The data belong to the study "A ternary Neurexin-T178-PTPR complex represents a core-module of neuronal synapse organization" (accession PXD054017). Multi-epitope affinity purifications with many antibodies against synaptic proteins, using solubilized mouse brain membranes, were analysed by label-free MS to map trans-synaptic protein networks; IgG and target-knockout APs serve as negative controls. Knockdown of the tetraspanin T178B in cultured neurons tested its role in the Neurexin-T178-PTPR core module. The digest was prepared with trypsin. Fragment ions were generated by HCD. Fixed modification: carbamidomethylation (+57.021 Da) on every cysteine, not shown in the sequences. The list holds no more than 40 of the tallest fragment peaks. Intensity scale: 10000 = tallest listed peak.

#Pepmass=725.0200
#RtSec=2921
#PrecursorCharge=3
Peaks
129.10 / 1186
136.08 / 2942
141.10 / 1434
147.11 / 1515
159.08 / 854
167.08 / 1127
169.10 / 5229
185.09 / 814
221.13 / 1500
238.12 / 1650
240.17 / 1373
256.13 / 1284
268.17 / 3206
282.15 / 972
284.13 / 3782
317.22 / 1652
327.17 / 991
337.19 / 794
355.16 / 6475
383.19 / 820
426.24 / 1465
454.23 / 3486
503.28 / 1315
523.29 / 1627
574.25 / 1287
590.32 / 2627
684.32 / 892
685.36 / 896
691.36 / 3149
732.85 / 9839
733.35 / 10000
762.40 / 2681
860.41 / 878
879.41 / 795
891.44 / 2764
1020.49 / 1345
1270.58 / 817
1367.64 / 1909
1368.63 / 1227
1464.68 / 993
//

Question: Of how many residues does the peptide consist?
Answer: It has 22 residues.

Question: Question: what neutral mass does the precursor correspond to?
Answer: The neutral mass is 2172.038 Da, from (m/z − 1.00728) × 3.

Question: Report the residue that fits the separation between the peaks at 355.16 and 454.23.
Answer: The residue mass of valine (V) is 99.07, which matches the gap of 99.07.

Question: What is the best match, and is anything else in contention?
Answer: DAPAVPSAPPSYEEATSGEGLK
Confidence: almost certain, 99%
Other contenders: none found

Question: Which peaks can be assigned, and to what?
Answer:
- y1, 147.11
- y3, 317.22
- y5, 503.28
- y6, 590.32
- y7, 691.36
- y8, 762.40
- y9, 891.44
- y10, 1020.49
- y12, 1270.58
- y13, 1367.64
- y13 2+, 684.32
- y14, 1464.68
- y14 2+, 732.85
- y17 2+, 860.41
- b3, 284.13
- b4, 355.16
- b5, 454.23
- y1-H2O, 129.10
- a2, 159.08
- a3, 256.13
- a4, 327.17
- a5, 426.24
- int AP-CO, 141.10
- int PS-H2O, 167.08
- int AP, 169.10
- int PS, 185.09
- int PAV, 268.17
- int PPS, 282.15
- int PAVPSA, 523.29
- int PPSYE, 574.25
- Imm-Y, 136.08
- y14 2+ isotope, 733.35

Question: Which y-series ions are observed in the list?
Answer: y1, y3, y5, y6, y7, y8, y9, y10, y12, y13, y14 and y17.